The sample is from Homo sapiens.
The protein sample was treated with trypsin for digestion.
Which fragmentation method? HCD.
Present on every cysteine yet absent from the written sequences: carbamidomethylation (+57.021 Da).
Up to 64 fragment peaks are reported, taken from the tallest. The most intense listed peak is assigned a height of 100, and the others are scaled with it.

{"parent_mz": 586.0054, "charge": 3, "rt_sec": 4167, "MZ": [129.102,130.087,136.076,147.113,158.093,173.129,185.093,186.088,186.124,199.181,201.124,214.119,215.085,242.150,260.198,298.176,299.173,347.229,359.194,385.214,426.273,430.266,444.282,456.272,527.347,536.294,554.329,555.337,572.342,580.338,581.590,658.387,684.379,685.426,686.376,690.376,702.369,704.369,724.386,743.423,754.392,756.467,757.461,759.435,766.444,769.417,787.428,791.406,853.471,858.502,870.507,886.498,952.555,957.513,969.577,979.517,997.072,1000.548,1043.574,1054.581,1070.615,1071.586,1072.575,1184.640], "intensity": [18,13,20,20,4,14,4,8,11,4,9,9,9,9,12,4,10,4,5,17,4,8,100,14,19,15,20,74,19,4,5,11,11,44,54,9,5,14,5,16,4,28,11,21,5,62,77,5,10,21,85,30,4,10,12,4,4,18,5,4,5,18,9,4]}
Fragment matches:
129.102  y1-H2O
130.087  y1-NH3
147.113  y1
158.093  internal NA-CO
173.129  internal TV-CO
185.093  internal PS
186.088  internal NA
186.124  internal VN-CO
201.124  internal TV
214.119  internal VN
242.150  internal LQ
260.198  y2
298.176  internal PSI
299.173  internal NAL
347.229  y3
385.214  b6-H2O^2+
426.273  y4-H2O
444.282  y4
456.272  b3
527.347  a4
536.294  b9^2+
554.329  y5-H2O
555.337  b4
572.342  y5
658.387  a5
685.426  y6
686.376  b5
756.467  y7
759.435  a6
769.417  b6-H2O
787.428  b6
853.471  y8-NH3
858.502  a7
870.507  y8
886.498  b7
952.555  y9-NH3
969.577  y9
1000.548  b8
1070.615  y10
1071.586  b9
What it could be: {"RLWVMTVNALQPSIK": "high, 99%"}
Calculated mass: 1754.9865 Da; Precursor mass error: +4.5 ppm; Share of listed intensity explained: 84%; From protein: Integrator complex subunit 2 (INTS2, Q9H0H0); Observed mass: 1754.994 Da